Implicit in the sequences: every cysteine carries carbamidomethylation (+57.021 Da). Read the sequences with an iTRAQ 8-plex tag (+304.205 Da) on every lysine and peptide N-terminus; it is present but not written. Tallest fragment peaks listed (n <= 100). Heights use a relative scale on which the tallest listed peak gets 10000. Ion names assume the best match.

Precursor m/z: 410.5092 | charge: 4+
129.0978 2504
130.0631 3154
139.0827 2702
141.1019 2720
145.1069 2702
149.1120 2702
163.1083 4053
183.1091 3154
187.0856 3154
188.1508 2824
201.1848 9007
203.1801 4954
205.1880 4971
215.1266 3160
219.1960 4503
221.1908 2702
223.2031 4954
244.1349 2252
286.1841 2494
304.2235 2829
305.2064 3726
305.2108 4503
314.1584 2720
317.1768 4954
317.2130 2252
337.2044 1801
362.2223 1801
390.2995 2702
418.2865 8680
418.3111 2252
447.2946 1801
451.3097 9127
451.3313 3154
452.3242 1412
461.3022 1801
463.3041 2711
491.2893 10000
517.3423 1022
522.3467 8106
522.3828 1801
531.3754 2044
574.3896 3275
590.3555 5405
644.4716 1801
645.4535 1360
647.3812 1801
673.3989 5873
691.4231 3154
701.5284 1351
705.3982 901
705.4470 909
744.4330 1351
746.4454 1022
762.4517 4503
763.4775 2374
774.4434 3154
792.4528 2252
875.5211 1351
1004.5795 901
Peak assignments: y1 +K at 451.3097, y2 +A at 522.3467, b1 +W at 491.2893, b2 +V at 590.3555, b4 +TA at 762.4517, b5 +L at 875.5211, b6 +E at 1004.5795, b3-H2O at 673.3989, b4-H2O at 744.4330, a1 at 463.3041, cleaved tag at 305.2108
Peptide call: WVTALELAK [0.90]
Mass error: +6.8 ppm
Bonds covered: 7 of 8
Protein: Oxysterol-binding protein (OSBP, A0ABI8APW9)
Protein positions: 173-181
Taxon: Felis catus
Measured neutral mass: 1638.008 Da
Order taken from the database: T3-A4

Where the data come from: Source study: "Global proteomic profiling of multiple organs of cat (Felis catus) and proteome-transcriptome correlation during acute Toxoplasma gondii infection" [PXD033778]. This one is from Felis catus. Conditions of this sample: time: 7 days post-infection. The protease here was trypsin. Acquisition instrument: TripleTOF 5600.